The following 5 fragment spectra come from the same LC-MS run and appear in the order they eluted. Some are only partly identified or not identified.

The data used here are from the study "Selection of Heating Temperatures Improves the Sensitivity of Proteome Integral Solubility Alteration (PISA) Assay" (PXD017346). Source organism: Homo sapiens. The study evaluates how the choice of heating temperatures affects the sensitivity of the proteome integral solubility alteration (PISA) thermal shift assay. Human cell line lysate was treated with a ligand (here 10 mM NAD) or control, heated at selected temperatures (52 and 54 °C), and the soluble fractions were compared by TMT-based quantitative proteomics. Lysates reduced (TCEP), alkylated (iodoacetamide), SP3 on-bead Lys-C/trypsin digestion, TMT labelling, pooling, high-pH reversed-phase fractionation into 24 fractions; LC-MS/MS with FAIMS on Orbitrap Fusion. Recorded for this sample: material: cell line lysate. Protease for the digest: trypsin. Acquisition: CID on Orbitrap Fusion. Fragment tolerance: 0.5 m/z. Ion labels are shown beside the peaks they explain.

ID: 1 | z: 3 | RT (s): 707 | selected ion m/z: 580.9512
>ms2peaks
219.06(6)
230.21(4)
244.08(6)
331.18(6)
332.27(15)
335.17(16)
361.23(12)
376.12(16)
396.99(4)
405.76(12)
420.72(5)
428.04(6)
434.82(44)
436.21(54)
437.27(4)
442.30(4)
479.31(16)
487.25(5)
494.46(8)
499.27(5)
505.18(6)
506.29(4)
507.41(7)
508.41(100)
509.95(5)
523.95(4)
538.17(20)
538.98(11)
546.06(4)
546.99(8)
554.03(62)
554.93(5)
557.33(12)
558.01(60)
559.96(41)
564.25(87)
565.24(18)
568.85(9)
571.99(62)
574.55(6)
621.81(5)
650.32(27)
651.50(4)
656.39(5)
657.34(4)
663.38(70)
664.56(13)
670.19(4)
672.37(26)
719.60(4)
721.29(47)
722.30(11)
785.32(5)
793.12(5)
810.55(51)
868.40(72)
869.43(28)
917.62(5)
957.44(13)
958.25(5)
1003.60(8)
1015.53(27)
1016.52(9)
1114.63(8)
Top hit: no peptide assigned

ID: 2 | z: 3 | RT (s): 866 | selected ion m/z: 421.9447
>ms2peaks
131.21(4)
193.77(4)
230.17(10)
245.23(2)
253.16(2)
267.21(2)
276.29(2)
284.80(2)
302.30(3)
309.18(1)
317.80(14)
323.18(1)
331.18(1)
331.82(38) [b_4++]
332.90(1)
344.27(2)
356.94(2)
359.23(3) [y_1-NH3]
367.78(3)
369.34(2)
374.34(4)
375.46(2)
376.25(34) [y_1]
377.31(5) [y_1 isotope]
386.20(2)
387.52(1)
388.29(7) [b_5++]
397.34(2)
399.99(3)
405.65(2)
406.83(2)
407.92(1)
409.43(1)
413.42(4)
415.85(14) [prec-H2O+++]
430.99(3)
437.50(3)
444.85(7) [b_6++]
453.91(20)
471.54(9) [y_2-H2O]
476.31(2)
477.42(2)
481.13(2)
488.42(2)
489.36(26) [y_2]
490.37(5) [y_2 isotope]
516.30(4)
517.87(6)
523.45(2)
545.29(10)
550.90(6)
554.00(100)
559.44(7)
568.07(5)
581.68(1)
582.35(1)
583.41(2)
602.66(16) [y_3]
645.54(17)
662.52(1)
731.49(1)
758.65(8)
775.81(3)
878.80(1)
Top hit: (tmt)-TPPHLLK(tmt)
How sure: toss-up, 40%

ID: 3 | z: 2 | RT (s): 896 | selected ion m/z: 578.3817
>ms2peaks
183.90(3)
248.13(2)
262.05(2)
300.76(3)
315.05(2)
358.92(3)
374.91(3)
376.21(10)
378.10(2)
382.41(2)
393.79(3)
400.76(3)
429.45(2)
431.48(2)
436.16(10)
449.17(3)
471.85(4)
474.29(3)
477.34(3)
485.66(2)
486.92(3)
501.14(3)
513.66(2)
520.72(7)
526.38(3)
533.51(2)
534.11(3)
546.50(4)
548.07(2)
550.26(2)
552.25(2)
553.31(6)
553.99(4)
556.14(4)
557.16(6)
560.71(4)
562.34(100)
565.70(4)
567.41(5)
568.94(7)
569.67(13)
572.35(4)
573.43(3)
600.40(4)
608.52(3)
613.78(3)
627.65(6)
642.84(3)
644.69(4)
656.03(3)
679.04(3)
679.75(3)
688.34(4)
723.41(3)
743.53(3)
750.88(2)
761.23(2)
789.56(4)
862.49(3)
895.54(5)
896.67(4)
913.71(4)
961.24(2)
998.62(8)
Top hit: no peptide assigned

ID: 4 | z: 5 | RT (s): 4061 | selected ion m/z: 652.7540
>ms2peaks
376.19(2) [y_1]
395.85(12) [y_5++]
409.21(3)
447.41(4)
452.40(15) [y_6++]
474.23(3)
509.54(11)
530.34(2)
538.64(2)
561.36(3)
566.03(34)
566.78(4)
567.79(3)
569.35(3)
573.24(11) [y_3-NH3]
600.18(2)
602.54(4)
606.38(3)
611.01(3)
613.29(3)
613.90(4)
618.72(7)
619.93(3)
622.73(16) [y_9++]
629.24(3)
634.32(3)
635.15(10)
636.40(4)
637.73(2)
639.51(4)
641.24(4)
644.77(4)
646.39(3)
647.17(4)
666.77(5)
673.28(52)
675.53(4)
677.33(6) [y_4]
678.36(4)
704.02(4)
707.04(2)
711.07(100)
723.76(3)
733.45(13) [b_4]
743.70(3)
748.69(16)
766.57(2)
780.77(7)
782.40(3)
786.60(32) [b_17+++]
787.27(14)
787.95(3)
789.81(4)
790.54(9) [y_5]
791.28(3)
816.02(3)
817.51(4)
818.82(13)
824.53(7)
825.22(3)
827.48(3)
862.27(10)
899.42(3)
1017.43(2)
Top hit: (tmt)-M(ox)VTRHVTRHEHEAWPEDLISLTK(tmt)
How sure: toss-up, 60%

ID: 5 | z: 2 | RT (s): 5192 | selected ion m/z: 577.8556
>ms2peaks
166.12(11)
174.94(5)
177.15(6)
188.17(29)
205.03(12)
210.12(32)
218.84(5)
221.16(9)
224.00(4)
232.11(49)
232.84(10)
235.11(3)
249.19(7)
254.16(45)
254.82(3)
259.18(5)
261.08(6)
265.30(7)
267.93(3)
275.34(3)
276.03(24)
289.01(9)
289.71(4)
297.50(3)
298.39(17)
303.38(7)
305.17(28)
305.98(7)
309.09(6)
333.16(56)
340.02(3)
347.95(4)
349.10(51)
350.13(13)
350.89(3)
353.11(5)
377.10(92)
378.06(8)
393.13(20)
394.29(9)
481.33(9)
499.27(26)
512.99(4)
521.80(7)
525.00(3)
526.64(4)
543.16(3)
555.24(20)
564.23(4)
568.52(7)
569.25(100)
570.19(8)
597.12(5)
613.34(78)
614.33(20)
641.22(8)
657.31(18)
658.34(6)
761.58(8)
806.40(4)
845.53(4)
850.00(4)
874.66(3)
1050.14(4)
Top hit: no reliable match